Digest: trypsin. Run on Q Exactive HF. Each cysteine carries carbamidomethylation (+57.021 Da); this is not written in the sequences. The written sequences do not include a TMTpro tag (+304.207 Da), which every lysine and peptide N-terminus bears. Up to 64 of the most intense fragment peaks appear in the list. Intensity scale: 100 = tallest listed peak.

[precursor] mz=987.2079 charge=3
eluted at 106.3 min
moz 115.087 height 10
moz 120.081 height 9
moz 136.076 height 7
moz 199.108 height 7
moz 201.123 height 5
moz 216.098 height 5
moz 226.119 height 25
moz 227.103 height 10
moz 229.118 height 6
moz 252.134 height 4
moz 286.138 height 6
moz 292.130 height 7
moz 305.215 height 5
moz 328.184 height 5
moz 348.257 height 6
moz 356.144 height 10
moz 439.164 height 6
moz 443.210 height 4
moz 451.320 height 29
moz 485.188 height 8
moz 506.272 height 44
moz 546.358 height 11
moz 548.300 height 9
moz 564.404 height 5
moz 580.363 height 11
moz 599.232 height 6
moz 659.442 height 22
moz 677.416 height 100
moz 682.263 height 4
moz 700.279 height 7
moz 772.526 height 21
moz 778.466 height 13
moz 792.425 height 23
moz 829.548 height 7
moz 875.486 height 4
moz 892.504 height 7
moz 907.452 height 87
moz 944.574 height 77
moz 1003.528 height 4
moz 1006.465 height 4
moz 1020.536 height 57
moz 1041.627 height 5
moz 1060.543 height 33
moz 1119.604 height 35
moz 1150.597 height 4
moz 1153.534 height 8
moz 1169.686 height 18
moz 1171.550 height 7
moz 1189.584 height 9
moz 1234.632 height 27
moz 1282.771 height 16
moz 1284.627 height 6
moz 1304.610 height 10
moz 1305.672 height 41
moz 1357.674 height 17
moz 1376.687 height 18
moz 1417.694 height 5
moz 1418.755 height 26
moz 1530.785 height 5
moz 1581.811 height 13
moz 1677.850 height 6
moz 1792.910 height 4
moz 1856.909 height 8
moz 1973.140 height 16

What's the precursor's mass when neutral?
Using (m/z − 1.00728) × 3, the mass is 2958.602 Da.

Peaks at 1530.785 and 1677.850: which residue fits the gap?
A residue mass of 147.068, that of phenylalanine (F), matches the observed gap of 147.065.

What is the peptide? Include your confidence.
GIAILGDPQIFLLDEPTAGLDPFSR
ID confidence: 99%

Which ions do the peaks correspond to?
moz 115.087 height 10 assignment unassigned
moz 120.081 height 9 assignment imm. F
moz 136.076 height 7 assignment unassigned
moz 199.108 height 7 assignment unassigned
moz 201.123 height 5 assignment unassigned
moz 216.098 height 5 assignment unassigned
moz 226.119 height 25 assignment unassigned
moz 227.103 height 10 assignment unassigned
moz 229.118 height 6 assignment unassigned
moz 252.134 height 4 assignment unassigned
moz 286.138 height 6 assignment LGD internal
moz 292.130 height 7 assignment unassigned
moz 305.215 height 5 assignment tag ion
moz 328.184 height 5 assignment unassigned
moz 348.257 height 6 assignment unassigned
moz 356.144 height 10 assignment unassigned
moz 439.164 height 6 assignment unassigned
moz 443.210 height 4 assignment unassigned
moz 451.320 height 29 assignment unassigned
moz 485.188 height 8 assignment unassigned
moz 506.272 height 44 assignment y4
moz 546.358 height 11 assignment b3
moz 548.300 height 9 assignment unassigned
moz 564.404 height 5 assignment unassigned
moz 580.363 height 11 assignment unassigned
moz 599.232 height 6 assignment unassigned
moz 659.442 height 22 assignment b4
moz 677.416 height 100 assignment unassigned
moz 682.263 height 4 assignment unassigned
moz 700.279 height 7 assignment unassigned
moz 772.526 height 21 assignment b5
moz 778.466 height 13 assignment unassigned
moz 792.425 height 23 assignment unassigned
moz 829.548 height 7 assignment b6
moz 875.486 height 4 assignment unassigned
moz 892.504 height 7 assignment unassigned
moz 907.452 height 87 assignment unassigned
moz 944.574 height 77 assignment b7
moz 1003.528 height 4 assignment unassigned
moz 1006.465 height 4 assignment unassigned
moz 1020.536 height 57 assignment unassigned
moz 1041.627 height 5 assignment b8
moz 1060.543 height 33 assignment y10
moz 1119.604 height 35 assignment unassigned
moz 1150.597 height 4 assignment unassigned
moz 1153.534 height 8 assignment unassigned
moz 1169.686 height 18 assignment b9
moz 1171.550 height 7 assignment unassigned
moz 1189.584 height 9 assignment y11
moz 1234.632 height 27 assignment y23-NH3(2+)
moz 1282.771 height 16 assignment b10
moz 1284.627 height 6 assignment unassigned
moz 1304.610 height 10 assignment y12
moz 1305.672 height 41 assignment unassigned
moz 1357.674 height 17 assignment unassigned
moz 1376.687 height 18 assignment unassigned
moz 1417.694 height 5 assignment y13
moz 1418.755 height 26 assignment unassigned
moz 1530.785 height 5 assignment y14
moz 1581.811 height 13 assignment unassigned
moz 1677.850 height 6 assignment y15
moz 1792.910 height 4 assignment unassigned
moz 1856.909 height 8 assignment unassigned
moz 1973.140 height 16 assignment unassigned

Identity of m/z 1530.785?
m/z 1530.785 is assigned as y14, that is, the last 14 residues (LLDEPTAGLDPFSR), charge 1+.

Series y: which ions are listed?
y4, y10, y11, y12, y13, y14 and y15.

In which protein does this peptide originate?
ATP-binding cassette, subfamily A (ABC1), member 8a (Abca8a, D3ZCF8), residues 632 to 656.